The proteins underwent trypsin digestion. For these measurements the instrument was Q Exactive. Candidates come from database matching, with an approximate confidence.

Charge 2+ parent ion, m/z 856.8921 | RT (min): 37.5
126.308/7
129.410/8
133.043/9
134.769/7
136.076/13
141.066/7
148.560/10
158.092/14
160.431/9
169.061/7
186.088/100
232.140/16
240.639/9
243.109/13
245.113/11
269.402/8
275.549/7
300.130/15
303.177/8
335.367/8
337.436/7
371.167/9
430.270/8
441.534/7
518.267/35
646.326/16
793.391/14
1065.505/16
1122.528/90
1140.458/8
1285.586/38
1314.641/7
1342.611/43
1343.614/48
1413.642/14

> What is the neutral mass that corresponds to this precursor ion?
Evaluating 2 × (m/z − 1.00728) gives 1711.770 Da.

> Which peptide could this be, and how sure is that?
- NANAGYGGSQFQGGTAGR: 99%

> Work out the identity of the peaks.
- 186.088: b2
- 1122.528: y12
- 1343.614: y14 M+1
- 1342.611: y14
- 1285.586: y13
- 518.267: y6
- 1065.505: y11
- 646.326: y7
- 232.140: y2
- 300.130: b3
- 1413.642: y15
- 793.391: y8
- 158.092: a2
- 136.076: imm(Y)
- 243.109: internal-NAG
- 371.167: b4
- 303.177: y3
- 169.061: b2-17

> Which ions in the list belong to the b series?
b2, b3 and b4.